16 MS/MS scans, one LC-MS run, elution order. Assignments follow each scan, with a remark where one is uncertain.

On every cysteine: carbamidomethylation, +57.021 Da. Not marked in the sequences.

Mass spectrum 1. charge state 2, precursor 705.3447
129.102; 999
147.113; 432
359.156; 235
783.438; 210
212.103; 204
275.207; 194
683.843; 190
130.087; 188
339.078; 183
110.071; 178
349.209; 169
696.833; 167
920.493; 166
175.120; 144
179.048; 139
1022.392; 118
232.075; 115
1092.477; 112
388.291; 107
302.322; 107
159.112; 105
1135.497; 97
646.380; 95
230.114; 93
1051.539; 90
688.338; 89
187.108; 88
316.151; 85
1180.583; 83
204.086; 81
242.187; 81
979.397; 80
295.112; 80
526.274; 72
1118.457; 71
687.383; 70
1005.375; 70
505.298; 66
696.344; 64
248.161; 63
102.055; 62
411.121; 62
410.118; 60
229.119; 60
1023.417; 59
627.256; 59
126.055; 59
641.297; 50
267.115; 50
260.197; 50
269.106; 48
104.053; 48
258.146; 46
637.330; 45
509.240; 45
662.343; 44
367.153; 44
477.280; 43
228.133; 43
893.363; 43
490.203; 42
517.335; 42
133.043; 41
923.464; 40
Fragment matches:
147.113  y1
275.207  y2
517.335  y4
646.380  y5
893.363  b7
1135.497  b9
129.102  y1-H2O
130.087  y1-NH3
1118.457  b9-NH3
696.344  parent-H2O++
696.833  parent-NH3++
102.055  immonium E
104.053  immonium M
Suggested sequence: MEAM[Oxidation]REELEKK
ID confidence: long shot
Could also be: M[Oxidation]EAMREELEKK [long shot]
Positional isomers that this scan does not fully resolve.

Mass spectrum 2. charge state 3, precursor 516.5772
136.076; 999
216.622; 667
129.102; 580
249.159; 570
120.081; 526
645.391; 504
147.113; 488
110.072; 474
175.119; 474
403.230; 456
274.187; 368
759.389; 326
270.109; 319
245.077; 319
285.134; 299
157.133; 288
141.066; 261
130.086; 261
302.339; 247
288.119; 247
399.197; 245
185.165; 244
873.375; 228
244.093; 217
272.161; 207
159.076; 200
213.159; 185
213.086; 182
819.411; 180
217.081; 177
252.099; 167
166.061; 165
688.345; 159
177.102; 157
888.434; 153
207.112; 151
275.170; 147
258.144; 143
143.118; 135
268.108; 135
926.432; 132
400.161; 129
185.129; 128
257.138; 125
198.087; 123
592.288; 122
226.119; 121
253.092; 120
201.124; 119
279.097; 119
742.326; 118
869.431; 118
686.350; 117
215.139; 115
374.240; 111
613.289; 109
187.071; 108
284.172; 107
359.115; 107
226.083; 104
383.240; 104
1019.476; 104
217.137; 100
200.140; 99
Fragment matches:
175.119  y1
274.187  y2
403.230  y3
285.134  b2
400.161  b3
257.138  a2
110.072  immonium H
120.081  immonium F
Suggested sequence: FHDKMEDEIEVR
ID confidence: toss-up
Could also be: none in contention

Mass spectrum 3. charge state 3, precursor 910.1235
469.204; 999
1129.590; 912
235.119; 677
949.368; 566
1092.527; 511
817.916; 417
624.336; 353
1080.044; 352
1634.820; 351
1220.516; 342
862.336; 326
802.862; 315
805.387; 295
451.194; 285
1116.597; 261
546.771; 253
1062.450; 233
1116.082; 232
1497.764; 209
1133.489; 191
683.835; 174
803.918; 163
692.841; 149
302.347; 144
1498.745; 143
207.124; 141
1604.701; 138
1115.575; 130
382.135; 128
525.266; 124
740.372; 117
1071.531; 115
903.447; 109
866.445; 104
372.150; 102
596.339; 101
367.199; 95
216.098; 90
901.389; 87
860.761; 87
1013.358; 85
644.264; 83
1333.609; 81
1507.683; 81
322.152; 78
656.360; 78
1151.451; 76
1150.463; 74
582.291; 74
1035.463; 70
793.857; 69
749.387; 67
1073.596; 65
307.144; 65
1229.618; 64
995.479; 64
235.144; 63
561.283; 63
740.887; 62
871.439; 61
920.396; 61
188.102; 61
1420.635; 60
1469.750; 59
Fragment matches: no assignments
Suggested sequence: unknown
Part of the spectrum fits: HREVTGSALSTSASLHPPTASAVPHSE/3 at m/z 909.46, with y3 372.150, y4 469.204, y10 995.479, y11 1092.527, b15 1497.764, b16 1634.820

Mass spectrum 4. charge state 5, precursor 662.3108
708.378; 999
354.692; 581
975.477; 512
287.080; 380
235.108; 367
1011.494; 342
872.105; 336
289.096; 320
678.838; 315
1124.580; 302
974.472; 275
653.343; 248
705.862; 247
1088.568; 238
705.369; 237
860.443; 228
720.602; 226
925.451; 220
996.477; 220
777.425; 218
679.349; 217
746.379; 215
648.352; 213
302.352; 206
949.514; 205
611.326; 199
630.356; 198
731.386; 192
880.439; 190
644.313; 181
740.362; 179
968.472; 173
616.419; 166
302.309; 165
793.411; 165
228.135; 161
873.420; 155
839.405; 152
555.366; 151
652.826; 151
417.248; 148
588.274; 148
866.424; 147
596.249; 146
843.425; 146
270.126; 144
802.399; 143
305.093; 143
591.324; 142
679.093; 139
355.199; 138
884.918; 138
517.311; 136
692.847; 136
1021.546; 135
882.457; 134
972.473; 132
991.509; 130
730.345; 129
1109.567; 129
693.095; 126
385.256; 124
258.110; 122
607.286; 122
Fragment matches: no assignments
Suggested sequence: unknown

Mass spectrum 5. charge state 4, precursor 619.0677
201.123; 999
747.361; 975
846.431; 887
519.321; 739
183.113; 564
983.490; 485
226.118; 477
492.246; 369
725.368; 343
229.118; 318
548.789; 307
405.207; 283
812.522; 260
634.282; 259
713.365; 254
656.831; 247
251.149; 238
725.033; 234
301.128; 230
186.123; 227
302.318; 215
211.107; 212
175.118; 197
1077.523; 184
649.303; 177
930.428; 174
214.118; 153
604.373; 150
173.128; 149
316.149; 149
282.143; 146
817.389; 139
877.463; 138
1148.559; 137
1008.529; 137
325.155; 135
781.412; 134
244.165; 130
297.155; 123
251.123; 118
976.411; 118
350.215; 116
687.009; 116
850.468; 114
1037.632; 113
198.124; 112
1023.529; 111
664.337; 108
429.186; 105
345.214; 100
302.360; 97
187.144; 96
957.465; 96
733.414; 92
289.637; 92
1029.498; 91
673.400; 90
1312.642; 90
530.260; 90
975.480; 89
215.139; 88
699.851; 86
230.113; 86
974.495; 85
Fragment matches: no assignments
Suggested sequence: not identified

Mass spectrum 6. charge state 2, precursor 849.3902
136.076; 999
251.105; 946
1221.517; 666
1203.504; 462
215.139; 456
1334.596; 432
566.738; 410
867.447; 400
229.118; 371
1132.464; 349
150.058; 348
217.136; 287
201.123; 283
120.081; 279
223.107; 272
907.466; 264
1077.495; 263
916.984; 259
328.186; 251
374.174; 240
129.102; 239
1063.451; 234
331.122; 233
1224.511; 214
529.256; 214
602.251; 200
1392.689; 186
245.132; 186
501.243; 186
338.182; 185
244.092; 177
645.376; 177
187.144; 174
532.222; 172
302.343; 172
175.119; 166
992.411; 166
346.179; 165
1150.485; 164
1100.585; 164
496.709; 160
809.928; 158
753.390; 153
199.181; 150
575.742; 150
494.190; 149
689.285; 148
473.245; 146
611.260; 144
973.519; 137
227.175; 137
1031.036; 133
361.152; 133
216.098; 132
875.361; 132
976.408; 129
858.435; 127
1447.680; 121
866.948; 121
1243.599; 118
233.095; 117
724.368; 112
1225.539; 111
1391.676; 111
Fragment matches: no assignments
Suggested sequence: not identified

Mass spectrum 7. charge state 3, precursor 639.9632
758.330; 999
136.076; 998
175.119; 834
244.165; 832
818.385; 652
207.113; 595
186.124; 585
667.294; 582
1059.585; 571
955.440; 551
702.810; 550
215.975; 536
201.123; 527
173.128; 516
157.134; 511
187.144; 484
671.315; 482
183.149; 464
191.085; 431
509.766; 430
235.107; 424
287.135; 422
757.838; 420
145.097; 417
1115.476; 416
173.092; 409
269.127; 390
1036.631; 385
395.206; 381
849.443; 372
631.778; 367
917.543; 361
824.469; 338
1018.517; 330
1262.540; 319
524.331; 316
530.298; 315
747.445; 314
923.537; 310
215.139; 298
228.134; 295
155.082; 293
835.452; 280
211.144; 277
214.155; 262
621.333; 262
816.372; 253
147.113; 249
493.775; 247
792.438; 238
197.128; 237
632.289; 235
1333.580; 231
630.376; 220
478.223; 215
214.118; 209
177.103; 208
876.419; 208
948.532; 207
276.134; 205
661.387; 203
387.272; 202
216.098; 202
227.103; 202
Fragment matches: no assignments
Suggested sequence: not identified

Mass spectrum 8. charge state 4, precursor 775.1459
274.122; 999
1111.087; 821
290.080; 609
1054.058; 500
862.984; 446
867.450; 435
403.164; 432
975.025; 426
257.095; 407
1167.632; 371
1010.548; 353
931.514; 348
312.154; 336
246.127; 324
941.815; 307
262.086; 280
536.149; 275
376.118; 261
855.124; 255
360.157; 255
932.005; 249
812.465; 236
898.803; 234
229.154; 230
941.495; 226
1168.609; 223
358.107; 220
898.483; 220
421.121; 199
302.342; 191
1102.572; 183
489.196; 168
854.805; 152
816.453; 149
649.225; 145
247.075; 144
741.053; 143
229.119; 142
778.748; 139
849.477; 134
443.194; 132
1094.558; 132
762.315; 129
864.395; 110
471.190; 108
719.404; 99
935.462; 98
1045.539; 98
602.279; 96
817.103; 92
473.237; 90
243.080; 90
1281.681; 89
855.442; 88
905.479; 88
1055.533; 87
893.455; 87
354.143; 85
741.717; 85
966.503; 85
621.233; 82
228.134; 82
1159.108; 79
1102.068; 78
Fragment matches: no assignments
Suggested sequence: no peptide assigned

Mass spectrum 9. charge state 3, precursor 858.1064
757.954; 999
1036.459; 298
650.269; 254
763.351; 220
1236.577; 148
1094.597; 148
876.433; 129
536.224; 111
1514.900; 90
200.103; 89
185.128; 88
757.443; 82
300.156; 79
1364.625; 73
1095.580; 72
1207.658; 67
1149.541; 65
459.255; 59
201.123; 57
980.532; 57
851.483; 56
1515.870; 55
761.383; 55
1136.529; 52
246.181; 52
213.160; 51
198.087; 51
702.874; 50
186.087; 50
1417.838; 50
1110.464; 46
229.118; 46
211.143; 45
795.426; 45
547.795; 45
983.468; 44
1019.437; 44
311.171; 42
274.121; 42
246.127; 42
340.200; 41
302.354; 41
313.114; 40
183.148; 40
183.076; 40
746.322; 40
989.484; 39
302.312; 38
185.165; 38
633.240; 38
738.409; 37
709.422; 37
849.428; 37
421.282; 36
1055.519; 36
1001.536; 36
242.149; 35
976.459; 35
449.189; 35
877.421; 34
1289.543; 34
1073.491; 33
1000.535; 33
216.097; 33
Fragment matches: no assignments
Suggested sequence: no reliable match

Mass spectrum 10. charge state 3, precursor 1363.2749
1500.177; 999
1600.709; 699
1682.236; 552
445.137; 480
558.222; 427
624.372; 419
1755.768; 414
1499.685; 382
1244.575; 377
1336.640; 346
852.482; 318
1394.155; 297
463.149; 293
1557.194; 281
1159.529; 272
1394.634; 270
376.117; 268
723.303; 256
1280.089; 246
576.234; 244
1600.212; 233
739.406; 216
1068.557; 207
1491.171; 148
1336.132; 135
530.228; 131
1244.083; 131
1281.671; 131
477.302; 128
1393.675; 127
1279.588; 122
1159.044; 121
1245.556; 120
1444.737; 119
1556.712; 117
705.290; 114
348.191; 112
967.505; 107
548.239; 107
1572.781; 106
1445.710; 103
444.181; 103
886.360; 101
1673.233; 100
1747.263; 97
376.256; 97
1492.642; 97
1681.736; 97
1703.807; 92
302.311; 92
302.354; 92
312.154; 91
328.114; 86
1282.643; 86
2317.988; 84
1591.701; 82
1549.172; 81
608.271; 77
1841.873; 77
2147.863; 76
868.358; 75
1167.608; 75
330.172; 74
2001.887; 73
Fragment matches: no assignments
Suggested sequence: none found

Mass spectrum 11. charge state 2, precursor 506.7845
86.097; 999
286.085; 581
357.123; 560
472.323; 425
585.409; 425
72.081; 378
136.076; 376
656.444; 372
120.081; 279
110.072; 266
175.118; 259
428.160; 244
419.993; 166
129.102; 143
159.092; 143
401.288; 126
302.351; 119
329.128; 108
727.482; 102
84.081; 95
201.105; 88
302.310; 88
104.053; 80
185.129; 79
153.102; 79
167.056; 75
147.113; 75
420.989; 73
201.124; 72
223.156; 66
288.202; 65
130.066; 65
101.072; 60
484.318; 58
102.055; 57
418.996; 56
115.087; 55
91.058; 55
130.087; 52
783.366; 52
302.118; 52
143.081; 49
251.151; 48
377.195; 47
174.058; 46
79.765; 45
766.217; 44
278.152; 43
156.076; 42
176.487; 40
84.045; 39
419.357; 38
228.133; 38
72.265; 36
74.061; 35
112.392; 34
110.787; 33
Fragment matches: no assignments
Suggested sequence: no confident match

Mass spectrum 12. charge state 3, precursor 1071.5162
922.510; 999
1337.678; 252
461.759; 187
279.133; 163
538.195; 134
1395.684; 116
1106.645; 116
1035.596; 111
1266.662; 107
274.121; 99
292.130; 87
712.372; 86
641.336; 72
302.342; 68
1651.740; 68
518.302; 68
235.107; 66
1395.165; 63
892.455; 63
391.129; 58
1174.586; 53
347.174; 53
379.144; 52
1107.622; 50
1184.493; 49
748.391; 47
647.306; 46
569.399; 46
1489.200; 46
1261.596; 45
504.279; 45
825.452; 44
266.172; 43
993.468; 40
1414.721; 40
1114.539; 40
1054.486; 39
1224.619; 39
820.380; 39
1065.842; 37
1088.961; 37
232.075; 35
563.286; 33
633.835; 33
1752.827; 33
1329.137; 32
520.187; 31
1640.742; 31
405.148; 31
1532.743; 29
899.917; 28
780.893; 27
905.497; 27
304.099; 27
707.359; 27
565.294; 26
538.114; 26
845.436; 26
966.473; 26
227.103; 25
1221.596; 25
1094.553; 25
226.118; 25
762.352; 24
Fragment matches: no assignments
Suggested sequence: unknown

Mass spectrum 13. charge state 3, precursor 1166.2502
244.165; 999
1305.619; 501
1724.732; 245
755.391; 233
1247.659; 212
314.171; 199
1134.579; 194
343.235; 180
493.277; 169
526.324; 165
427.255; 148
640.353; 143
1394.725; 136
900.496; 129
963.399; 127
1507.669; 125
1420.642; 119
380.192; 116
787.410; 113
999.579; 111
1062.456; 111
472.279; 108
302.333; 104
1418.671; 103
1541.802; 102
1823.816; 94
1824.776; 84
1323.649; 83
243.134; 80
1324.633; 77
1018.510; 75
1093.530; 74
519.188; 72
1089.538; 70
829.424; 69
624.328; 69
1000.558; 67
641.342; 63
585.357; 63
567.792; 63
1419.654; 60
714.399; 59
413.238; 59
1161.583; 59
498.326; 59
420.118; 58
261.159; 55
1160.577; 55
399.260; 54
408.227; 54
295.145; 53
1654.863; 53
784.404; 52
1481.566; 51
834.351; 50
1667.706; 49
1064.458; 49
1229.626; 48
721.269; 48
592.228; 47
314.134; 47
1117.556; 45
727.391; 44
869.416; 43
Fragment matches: no assignments
Suggested sequence: unidentified

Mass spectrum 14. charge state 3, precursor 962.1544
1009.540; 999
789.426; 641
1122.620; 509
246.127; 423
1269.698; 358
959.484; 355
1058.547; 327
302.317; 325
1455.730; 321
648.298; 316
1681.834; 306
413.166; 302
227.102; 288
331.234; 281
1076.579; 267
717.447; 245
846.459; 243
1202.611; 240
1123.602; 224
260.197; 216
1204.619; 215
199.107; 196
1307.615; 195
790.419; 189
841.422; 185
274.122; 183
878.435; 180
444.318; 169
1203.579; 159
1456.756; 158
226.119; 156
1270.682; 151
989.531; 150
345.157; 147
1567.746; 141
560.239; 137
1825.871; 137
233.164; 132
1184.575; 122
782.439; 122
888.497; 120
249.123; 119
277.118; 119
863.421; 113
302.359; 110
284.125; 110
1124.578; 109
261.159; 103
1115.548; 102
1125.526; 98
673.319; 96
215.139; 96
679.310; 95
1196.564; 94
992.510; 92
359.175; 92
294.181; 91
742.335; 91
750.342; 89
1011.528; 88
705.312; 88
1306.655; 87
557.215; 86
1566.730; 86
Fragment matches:
260.197  y2
331.234  y3
444.318  y4
1009.540  y8
1122.620  y9
1269.698  y10
1455.730  y12
1681.834  y14
841.422  y14++
277.118  b2
648.298  b5
959.484  b8
1058.547  b9
1202.611  b11
992.510  y8-NH3
1567.746  y13-NH3
1184.575  b11-H2O
249.123  a2
199.107  int. PT
215.139  int. TL
227.102  int. PE
233.164  int. FI-CO
246.127  int. CL-CO
261.159  int. FI
274.122  int. CL
284.125  int. PEG
413.166  int. PEGE
673.319  int. PEGEFI
Suggested sequence: FEKQDPTLVGSPEGEFIYECLLALK isolated at M+1
ID confidence: very likely
Could also be: none in contention
Order not shown by the fragments: F1-E2, K3-D5, P6-L8, G10-S11, P12-E13, G14-E15, Y18-L21, L24-K25

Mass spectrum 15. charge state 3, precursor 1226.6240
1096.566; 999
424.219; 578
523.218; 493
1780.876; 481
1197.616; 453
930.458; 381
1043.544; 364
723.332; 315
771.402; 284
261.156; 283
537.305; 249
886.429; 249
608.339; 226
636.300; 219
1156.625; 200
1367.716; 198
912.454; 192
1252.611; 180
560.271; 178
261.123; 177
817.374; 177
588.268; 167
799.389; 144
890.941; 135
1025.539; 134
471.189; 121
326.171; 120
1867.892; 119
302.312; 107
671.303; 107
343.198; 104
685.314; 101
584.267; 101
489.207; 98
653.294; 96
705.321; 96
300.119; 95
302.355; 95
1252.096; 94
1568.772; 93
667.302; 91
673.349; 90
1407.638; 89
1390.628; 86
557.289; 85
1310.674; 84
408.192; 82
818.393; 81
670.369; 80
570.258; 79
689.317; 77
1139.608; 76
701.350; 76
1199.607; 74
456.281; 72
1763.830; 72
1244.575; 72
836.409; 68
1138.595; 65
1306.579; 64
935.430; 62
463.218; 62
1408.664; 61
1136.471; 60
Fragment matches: no assignments
Suggested sequence: unknown

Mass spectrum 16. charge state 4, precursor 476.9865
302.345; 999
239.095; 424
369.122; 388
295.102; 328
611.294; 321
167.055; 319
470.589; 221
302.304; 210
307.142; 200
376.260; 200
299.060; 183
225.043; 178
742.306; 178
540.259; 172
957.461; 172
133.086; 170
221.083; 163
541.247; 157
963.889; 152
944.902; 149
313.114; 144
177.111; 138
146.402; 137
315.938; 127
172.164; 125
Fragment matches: no assignments
Suggested sequence: unassigned

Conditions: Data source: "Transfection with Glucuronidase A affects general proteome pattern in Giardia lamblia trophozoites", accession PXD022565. Material from Giardia duodenalis assemblage B was analysed. The study tests how stable transfection with a plasmid expressing a foreign gene (E. coli glucuronidase A, GusA, with a puromycin resistance marker) changes the whole proteome of Giardia lamblia WBC6 trophozoites. Untransfected and GusA-transfected trophozoites were compared by label-free shotgun proteomics with three biological replicates each and three repeat injections. Trophozoite pellets lysed in 8 M urea, reduced, alkylated, acetone precipitated, trypsin digested; 500 ng injected in triplicate on EASY-nLC 1000 C18 60 min gradient, Q Exactive HF, top-15 data-dependent acquisition. Sample conditions: strain: WBC6; material: trophozoites; genotype: wild type (untransfected); medium: modified TYI-S-33. The digestion used trypsin. Fragment spectra were generated by HCD and measured on Q Exactive HF.